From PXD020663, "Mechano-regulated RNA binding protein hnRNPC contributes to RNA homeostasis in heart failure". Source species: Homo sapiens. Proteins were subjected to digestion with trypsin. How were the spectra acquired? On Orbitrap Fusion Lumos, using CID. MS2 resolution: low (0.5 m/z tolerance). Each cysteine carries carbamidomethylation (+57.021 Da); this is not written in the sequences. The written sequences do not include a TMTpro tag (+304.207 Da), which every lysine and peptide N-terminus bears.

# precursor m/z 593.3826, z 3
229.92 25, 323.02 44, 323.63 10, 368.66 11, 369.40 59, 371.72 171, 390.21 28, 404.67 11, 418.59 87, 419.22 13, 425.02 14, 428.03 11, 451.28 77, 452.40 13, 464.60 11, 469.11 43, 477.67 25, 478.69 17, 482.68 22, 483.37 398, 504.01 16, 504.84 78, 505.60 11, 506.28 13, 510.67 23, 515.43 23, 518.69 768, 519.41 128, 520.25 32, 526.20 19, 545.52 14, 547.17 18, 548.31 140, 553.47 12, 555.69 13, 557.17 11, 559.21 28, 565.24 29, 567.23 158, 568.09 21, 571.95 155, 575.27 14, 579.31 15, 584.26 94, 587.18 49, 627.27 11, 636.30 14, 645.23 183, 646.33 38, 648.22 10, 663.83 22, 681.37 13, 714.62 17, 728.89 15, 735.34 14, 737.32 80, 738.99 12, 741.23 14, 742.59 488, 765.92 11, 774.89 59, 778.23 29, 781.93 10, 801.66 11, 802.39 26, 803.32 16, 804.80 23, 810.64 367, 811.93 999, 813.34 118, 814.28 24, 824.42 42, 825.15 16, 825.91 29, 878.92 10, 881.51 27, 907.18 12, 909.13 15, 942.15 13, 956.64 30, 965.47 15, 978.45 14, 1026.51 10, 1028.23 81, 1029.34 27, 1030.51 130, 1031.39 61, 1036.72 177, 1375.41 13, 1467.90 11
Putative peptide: KVEAPPPK
Match confidence: very high
Modifications: only the fixed ones
Molecular formula: C64[13C]21H143N13[15N]6O20
Calculated mass: 1777.1283 Da
Precursor mass error: -1.3 ppm
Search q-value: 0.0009
Source protein: Titin (TTN, Q8WZ42)
Observed mass: 1777.126 Da
Order not fixed by the main ion series: none
Explained peaks:
  369.40 b1++
  371.72 y4++
  418.59 b2++
  451.28 y1
  452.40 y1 isotope
  483.37 b3++
  518.69 b4++
  548.31 y2
  567.23 b5++
  645.23 y3
  646.33 y3 isotope
  737.32 b1
  742.59 y4
  813.34 y5
  814.28 y5 isotope
  1036.72 b4